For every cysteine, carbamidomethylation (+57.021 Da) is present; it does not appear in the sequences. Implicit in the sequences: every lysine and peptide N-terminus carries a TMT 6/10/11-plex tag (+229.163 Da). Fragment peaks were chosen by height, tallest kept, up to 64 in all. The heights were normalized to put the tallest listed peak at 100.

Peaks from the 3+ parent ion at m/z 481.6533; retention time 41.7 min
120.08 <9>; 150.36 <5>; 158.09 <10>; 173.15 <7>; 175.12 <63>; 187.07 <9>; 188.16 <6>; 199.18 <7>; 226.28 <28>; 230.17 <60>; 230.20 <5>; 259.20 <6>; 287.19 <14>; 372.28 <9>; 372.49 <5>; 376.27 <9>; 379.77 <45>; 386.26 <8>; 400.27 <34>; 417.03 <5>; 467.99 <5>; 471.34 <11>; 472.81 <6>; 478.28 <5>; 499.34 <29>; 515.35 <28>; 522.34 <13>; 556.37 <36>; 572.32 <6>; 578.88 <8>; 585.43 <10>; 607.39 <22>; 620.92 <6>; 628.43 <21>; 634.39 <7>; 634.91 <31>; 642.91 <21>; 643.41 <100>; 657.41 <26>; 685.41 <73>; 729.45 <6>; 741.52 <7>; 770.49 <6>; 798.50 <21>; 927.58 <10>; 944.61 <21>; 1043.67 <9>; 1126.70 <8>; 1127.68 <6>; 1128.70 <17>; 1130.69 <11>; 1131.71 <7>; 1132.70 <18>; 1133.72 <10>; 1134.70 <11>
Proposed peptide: GLVGEIIKR
ID confidence: 0.99
Mods: only the fixed ones | Formula: C60[13C]8H121N15[15N]2O16 | Mass error: -0.4 ppm | Share of listed intensity explained: 60% | Bonds covered: 7 of 8 | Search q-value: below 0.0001
Assignments:
158.09: y1-NH3
175.12: y1
187.07: int(GE)
230.17: intact tag
259.20: a1
287.19: b1
372.28: a2
379.77: y4++
386.26: y8+++
400.27: b2
471.34: a3
472.81: y6++
499.34: b3
515.35: y2-NH3
522.34: y7++
556.37: b4
578.88: y8++
628.43: y3-NH3
657.41: a5
685.41: b5
741.52: y4-NH3
770.49: a6
798.50: b6
927.58: y6-NH3
944.61: y6
1043.67: y7

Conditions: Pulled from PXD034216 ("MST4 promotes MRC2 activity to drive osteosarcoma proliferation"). The material is from Homo sapiens. Sample details: strain: SaOS-2; material: osteosarcoma cells; tmt mix: MST4 overexpression and empty vector control, three replicates each. Proteolysis was carried out with trypsin. Fragment spectra were generated by HCD and measured on Orbitrap Fusion.